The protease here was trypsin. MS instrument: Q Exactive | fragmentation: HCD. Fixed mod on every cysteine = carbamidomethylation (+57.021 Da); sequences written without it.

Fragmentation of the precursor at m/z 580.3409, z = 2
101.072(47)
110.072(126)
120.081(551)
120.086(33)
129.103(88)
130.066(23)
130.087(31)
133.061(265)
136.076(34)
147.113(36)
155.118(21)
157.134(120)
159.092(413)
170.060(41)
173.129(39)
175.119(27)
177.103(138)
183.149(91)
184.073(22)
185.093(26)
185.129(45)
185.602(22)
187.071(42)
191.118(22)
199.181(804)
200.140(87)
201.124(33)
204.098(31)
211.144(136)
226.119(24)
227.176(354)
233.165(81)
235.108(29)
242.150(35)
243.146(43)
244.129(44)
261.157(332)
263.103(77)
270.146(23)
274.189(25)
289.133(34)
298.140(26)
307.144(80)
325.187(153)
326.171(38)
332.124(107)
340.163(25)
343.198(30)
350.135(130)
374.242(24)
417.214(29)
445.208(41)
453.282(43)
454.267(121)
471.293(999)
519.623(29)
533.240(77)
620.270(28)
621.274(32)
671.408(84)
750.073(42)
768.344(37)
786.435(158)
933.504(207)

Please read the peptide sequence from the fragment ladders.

The precursor ion (m/z 580.3409, charge 2+) has a neutral mass of 1158.667 Da.

y series from the C-terminal end, starting value H2O + H+ (19.018):
y1 147.113: +128.095 = K
y2 261.157: +114.044 = N
y4 471.293: +210.136 = perhaps L/I + P (order unknown)
y6 671.408: +200.115 = perhaps L/I + S, or T + V (order unknown)
y8 933.504: +262.096 = perhaps D + F, or M + M (order unknown)
Subtracting the last y ion from MH+: 226.17 = possibly L/I + L/I

b series (read from the N-terminus; start 1.007, a proton):
b2 227.176: +226.169 = possibly L/I + L/I
b3 374.242: +147.066 = F
b ion 786.435: +412.193 = residues not identified by this step
Gap between the last b ion and the whole peptide (MH+, less water): 355.23 = residues not identified by this step

The complement of y 671.408 lies 115.03 from b 374.242: D
The complement of y 471.293 lies 97.05 from b 786.435: P
The complement of y 261.157 lies 113.09 from b 786.435: L/I

These singly charged ions give only part of the sequence: [gap 226.169]FD[gap 200.115]PLNK. I and L are not distinguished.

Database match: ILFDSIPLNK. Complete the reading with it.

The gap of 226.169 is IL, calculated 226.168.
The gap of 200.115 is SI, calculated 200.116.
Whole peptide: calculated 1158.665 Da, measured 1158.667.

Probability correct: 0.99
Ion assignments: 471.293 y4, 199.181 a2, 120.081 imm(F), 227.176 b2, 261.157 y2, 933.504 y8, 786.435 b7, 325.187 int. PLN, 211.144 int. IP, 350.135 int. FDS, 454.267 y4-NH3, 332.124 int. FDS-H2O, 183.149 int. IP-CO, 129.103 y1-H2O, 671.408 y6, 263.103 int. FD, 244.129 y2-NH3, 243.146 y2-H2O, 453.282 y4-H2O, 173.129 int. SI-CO, 147.113 y1, 201.124 int. SI, 130.087 y1-NH3, 235.108 int. FD-CO, 374.242 b3